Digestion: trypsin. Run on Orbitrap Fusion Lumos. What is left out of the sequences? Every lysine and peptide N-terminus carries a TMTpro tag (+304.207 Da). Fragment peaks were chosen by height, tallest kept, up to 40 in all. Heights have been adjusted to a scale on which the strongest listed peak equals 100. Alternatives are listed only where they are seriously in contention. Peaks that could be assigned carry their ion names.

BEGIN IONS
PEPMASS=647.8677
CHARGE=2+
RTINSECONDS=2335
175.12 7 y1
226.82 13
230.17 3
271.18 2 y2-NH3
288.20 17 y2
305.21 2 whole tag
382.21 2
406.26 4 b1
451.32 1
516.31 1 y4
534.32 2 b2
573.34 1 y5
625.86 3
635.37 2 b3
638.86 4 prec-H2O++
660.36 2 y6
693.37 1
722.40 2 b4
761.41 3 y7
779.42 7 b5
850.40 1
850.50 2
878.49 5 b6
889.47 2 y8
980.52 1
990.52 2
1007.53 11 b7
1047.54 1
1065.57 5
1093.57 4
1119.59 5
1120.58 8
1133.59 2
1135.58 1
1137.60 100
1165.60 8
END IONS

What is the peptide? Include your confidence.
TQTSGVQ[Deamidated]IR
Confidence: 99%

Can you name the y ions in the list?
y1, y2, y4, y5, y6, y7 and y8.